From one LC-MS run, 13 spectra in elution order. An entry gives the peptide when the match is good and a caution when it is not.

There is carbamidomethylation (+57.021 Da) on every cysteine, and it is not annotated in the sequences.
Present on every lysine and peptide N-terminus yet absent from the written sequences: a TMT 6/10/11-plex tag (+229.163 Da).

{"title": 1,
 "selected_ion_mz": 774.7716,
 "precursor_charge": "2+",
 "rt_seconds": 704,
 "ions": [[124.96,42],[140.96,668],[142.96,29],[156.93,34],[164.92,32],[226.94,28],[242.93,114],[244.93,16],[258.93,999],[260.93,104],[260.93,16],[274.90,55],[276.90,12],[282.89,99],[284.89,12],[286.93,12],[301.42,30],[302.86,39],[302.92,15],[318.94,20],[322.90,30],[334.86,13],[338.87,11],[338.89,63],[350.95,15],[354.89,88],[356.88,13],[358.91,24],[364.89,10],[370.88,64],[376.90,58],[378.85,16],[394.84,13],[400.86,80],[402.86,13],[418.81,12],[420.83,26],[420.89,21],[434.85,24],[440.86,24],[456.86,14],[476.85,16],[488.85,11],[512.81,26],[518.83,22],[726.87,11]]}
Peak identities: none
Leading candidate: not identified
Precursor neutral mass: 1547.529 Da

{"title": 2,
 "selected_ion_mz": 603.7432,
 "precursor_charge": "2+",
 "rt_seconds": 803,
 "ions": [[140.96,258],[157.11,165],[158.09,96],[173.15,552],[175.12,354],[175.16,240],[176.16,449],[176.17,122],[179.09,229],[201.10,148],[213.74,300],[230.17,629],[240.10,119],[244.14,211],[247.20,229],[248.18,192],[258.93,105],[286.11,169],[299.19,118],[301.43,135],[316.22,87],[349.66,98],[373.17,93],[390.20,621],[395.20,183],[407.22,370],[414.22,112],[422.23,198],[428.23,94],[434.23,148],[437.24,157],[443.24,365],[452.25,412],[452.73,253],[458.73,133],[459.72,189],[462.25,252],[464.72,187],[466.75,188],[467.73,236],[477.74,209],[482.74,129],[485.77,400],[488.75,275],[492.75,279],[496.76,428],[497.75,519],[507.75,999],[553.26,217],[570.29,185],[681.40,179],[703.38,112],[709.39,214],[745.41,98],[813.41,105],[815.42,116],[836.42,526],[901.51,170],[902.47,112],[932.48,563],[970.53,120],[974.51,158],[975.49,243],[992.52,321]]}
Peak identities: none
Leading candidate: unassigned
Precursor neutral mass: 1205.472 Da

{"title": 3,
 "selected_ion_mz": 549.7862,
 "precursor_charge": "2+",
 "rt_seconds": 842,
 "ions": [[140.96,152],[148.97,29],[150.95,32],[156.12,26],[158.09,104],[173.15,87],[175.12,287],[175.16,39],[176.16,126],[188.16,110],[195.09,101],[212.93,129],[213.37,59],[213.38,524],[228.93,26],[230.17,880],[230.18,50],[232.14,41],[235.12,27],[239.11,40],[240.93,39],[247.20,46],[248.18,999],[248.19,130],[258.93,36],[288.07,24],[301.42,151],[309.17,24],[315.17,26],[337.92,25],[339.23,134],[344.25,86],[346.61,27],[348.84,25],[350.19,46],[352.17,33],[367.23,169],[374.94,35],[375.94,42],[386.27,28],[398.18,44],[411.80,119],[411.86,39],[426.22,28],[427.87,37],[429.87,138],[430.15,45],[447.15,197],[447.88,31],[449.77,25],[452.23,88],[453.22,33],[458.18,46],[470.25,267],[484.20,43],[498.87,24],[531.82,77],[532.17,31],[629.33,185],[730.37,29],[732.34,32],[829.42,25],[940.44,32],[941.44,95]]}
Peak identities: 230.17 = tag ion; 175.12 = y1; 470.25 = y4; 629.33 = b3; 367.23 = b1; 339.23 = a1; 158.09 = y1-NH3; 232.14 = y2; 453.22 = y4-NH3; 352.17 = y3-NH3; 732.34 = y6; 730.37 = b4
Leading candidate: HFDTHGR - 70%; or anything else - 30%
Precursor neutral mass: 1097.558 Da

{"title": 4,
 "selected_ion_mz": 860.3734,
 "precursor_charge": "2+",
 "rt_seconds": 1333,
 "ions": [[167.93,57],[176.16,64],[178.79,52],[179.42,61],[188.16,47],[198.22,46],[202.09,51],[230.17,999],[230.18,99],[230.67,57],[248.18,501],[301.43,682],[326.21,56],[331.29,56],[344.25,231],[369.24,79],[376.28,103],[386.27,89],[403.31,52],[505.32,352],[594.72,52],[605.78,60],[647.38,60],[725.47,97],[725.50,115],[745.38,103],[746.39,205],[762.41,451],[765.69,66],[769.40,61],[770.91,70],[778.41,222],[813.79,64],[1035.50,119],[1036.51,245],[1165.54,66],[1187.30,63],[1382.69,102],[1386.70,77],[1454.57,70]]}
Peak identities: none
Leading candidate: no reliable match
Precursor neutral mass: 1718.732 Da

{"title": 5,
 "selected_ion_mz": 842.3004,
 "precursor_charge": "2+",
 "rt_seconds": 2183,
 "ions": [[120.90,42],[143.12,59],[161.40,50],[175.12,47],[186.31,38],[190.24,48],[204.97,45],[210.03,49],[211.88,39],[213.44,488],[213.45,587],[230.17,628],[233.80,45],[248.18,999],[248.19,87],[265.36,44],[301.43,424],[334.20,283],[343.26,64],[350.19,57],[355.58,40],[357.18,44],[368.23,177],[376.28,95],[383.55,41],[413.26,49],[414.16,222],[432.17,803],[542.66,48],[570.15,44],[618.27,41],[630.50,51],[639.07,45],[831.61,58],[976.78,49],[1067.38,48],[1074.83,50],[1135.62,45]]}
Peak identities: none
Leading candidate: unknown
Precursor neutral mass: 1682.586 Da

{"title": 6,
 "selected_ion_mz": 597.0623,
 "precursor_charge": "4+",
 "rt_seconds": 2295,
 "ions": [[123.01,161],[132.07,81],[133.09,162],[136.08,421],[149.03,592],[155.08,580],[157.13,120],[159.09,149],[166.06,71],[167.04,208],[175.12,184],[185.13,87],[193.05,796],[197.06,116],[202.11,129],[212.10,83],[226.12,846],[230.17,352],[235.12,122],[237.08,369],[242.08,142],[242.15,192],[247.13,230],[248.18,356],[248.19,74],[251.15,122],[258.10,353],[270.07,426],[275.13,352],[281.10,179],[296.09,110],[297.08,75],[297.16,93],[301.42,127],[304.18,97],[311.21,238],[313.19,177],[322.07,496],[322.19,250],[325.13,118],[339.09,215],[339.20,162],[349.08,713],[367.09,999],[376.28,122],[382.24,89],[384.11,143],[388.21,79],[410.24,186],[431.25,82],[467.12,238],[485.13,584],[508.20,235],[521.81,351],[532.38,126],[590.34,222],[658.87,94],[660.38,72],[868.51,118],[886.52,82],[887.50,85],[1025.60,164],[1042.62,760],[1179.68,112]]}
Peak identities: none
Leading candidate: unassigned
Precursor neutral mass: 2384.220 Da

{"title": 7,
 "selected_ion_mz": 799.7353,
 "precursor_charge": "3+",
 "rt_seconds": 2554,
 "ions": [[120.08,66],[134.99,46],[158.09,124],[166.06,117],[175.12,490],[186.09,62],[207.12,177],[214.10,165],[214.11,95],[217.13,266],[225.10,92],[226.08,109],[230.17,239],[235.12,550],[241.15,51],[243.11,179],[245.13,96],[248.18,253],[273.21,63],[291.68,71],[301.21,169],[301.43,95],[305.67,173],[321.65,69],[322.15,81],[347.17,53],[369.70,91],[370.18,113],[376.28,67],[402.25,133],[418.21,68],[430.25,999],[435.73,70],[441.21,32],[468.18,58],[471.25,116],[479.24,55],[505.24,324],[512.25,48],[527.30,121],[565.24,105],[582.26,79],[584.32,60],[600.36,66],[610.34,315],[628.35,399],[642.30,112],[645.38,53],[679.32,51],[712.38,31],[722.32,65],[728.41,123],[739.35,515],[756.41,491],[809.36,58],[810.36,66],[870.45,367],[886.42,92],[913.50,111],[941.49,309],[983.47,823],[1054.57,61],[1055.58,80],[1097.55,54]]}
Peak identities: 430.25 = b2; 175.12 = y1; 230.17 = tag ion; 301.21 = b1; 402.25 = a2; 158.09 = y1-NH3; 600.36 = b4; 273.21 = a1
Leading candidate: AELGLNEHHQDEVINYMR - 30%; or anything else - 70%
Precursor neutral mass: 2396.184 Da

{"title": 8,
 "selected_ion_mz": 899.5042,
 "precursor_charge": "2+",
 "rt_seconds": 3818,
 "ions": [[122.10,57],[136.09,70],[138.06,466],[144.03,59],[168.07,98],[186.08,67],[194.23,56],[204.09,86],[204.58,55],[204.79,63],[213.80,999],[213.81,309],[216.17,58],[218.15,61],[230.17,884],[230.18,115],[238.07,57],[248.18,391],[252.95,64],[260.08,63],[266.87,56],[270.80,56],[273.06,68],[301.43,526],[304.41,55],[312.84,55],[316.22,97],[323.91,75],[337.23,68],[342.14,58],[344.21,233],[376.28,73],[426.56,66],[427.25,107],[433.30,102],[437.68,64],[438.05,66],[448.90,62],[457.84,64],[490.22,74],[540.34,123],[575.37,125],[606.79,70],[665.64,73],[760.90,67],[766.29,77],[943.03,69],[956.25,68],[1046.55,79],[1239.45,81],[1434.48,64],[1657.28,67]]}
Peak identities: none
Leading candidate: unidentified
Precursor neutral mass: 1796.994 Da

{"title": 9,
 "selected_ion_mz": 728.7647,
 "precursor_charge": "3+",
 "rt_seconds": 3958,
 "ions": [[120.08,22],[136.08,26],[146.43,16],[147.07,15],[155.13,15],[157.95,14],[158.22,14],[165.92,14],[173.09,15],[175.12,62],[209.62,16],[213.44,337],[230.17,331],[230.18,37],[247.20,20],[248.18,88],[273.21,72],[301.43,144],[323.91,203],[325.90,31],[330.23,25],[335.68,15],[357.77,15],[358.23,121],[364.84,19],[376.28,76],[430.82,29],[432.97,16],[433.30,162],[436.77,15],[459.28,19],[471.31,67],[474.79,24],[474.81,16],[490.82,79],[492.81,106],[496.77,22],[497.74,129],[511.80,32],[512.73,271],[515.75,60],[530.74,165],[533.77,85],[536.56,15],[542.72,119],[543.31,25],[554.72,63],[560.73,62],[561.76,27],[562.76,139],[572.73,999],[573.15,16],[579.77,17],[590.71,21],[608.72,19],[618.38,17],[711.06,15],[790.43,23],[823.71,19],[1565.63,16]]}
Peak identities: none
Leading candidate: no reliable match
Precursor neutral mass: 2183.272 Da

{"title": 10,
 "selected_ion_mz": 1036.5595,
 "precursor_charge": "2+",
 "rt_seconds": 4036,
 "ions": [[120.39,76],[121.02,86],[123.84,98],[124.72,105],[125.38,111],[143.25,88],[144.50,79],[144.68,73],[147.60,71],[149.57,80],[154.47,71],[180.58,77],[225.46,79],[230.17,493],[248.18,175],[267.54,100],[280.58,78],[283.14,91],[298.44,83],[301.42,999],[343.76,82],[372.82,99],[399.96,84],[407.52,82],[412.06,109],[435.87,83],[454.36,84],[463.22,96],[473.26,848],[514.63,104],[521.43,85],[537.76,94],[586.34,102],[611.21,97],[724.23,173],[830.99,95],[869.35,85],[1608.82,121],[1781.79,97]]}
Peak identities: none
Leading candidate: no peptide assigned
Precursor neutral mass: 2071.104 Da

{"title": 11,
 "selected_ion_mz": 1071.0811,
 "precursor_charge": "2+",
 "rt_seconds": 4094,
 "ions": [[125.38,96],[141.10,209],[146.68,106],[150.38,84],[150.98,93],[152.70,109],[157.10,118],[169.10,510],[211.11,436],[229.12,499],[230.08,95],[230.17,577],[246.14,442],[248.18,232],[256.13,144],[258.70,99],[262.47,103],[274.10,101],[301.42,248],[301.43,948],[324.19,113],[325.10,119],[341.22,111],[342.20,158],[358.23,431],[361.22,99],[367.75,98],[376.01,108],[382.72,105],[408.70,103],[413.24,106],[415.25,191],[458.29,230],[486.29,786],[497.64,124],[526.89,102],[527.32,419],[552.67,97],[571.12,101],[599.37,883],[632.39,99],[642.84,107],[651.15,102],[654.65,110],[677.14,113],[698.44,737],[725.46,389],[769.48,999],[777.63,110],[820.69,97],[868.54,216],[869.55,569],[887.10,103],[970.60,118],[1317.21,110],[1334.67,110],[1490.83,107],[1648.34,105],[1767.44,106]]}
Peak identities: none
Leading candidate: no peptide assigned
Precursor neutral mass: 2140.148 Da

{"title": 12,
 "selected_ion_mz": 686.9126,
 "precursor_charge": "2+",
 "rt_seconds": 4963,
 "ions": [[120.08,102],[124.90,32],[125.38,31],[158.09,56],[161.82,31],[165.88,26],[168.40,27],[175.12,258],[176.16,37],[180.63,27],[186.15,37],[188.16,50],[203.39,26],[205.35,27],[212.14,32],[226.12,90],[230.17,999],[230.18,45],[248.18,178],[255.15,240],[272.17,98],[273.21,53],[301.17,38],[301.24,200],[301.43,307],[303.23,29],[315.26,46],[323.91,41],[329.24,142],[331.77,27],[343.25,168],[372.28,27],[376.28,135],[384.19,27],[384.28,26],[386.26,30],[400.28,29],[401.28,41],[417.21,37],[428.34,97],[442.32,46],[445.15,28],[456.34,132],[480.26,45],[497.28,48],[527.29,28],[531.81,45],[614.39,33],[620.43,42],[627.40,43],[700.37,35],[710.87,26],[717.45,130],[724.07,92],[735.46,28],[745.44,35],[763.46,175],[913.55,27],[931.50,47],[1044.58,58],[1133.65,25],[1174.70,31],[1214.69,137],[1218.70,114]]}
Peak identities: 230.17 = tag ion; 175.12 = y1; 255.15 = y2-NH3; 301.24 = a1; 763.46 = b5; 329.24 = b1; 120.08 = F immonium; 272.17 = y2; 1044.58 = y9; 158.09 = y1-NH3; 497.28 = y4; 931.50 = y8; 442.32 = b2; 480.26 = y4-NH3; 745.44 = b5-H2O; 735.46 = a5
Leading candidate: VLSFSIPQPR - 90%
Mods: only the fixed ones | Error: +2.1 ppm | Share of listed intensity explained: 48% | From protein: Microtubule organization protein AKNA (Akna, Q80VW7) | Precursor neutral mass: 1371.811 Da

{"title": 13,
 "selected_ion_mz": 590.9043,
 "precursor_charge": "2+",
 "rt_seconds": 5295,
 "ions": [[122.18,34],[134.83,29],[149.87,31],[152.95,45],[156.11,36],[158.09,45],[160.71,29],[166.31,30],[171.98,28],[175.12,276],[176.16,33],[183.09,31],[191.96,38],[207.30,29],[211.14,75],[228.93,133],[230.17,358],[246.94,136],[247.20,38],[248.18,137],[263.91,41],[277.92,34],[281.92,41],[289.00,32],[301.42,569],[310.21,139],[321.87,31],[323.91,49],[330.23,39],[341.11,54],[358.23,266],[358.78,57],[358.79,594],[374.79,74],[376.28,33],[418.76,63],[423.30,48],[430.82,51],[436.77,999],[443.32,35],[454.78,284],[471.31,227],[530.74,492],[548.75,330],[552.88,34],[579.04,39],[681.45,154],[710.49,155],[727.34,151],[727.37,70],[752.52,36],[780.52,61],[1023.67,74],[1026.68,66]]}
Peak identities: 230.17 = tag ion; 175.12 = y1; 358.23 = b1; 471.31 = b2; 710.49 = y6; 681.45 = b4; 780.52 = b5; 158.09 = y1-NH3; 330.23 = a1; 752.52 = a5; 443.32 = a2
Leading candidate: QLPLVLLR - 70%; or anything else - 30%
Precursor neutral mass: 1179.794 Da

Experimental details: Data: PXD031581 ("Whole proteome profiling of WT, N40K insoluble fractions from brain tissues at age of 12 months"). The sample is from Mus musculus. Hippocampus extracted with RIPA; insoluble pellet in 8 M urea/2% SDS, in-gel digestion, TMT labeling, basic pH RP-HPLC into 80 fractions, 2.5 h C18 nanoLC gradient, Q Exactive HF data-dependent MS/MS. The sample: run type: fraction series; material: hippocampus; time: 12 months of age; extract: RIPA-insoluble fraction (8 M urea, 2% SDS); tmt mix: wild type and N40K transgenic; fraction: 35. The digesting enzyme was trypsin. Mass spectrometer Q Exactive HF, fragmentation HCD.